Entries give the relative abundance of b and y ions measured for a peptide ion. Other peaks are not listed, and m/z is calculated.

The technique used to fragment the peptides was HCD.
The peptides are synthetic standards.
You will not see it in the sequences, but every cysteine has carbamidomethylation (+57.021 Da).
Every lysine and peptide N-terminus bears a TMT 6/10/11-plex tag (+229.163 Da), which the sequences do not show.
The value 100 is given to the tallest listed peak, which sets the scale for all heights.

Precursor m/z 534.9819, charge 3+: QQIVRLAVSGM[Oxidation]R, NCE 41
175.119 <100> = y1
358.229 <25> = b1
427.774 <26> = b5++
466.208 <4> = y4
484.316 <11> = b6++
486.287 <67> = b2
519.835 <22> = b7++
569.369 <20> = b8++
599.371 <63> = b3
612.885 <19> = b9++
636.313 <20> = y6
641.396 <38> = b10++
698.440 <41> = b4
714.913 <3> = b11++
749.397 <6> = y7
1038.662 <5> = b7

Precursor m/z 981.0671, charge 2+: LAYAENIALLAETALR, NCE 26
175.119 <35> = y1
288.203 <5> = y2
343.254 <100> = b1
359.240 <5> = y3
414.291 <92> = b2
460.288 <43> = y4
577.355 <71> = b3
589.330 <15> = y5
648.392 <40> = b4
660.367 <34> = y6
773.452 <26> = y7
777.434 <48> = b5
886.536 <20> = y8
891.477 <27> = b6
957.573 <55> = y9
1004.561 <46> = b7
1070.657 <17> = y10
1075.599 <29> = b8
1184.700 <39> = y11
1188.683 <25> = b9
1301.767 <21> = b10
1313.742 <27> = y12
1384.779 <44> = y13
1501.846 <19> = b12
1547.843 <41> = y14
1618.880 <50> = y15
1787.015 <9> = b15

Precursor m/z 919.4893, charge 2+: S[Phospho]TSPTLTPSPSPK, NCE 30
376.276 <8> = y1
397.169 <19> = b1
421.253 <1> = y6++
471.777 <1> = y7++
473.328 <92> = y2
498.216 <3> = b2
560.361 <6> = y3
585.248 <11> = b3
627.369 <3> = y10++
657.413 <58> = y4
682.301 <2> = b4
744.445 <10> = y5
783.349 <3> = b5
841.498 <100> = y6
896.433 <6> = b6
942.546 <31> = y7
997.480 <2> = b7
1055.630 <7> = y8
1156.677 <2> = y9
1181.565 <1> = b9
1253.730 <22> = y10
1340.762 <4> = y11
1441.810 <4> = y12

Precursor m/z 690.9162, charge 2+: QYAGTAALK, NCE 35
358.229 <100> = b1
376.276 <69> = y1
489.360 <35> = y2
521.292 <42> = b2
560.397 <30> = y3
592.329 <28> = b3
631.434 <21> = y4
649.351 <16> = b4
732.482 <7> = y5
750.398 <19> = b5
789.503 <28> = y6
821.435 <23> = b6
860.540 <23> = y7
892.473 <25> = b7
1005.557 <11> = b8
1023.604 <28> = y8

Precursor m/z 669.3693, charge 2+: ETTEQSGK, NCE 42
359.213 <100> = b1
376.276 <34> = y1
433.297 <66> = y2
460.260 <44> = b2
520.329 <86> = y3
561.308 <33> = b3
648.388 <41> = y4
690.351 <61> = b4
777.430 <21> = y5
818.409 <53> = b5
878.478 <32> = y6
905.441 <27> = b6
979.526 <58> = y7

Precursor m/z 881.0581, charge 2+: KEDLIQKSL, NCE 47
472.794 <5> = b4++
529.337 <2> = b5++
576.392 <13> = y3
587.428 <27> = b1
704.450 <13> = y4
716.471 <13> = b2
817.534 <7> = y5
831.498 <100> = b3
930.619 <6> = y6
944.582 <20> = b4
1045.646 <2> = y7
1057.666 <9> = b5
1185.724 <7> = b6

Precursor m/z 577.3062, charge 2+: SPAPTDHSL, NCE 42
110.071 <100> = imm H
132.102 <2> = y1
219.134 <3> = y2
317.202 <30> = b1
356.193 <6> = y3
414.255 <2> = b2
468.243 <7> = b7++
471.220 <1> = y4
485.292 <53> = b3
511.759 <4> = b8++
582.345 <1> = b4
669.320 <3> = y6
683.393 <9> = b5
798.419 <64> = b6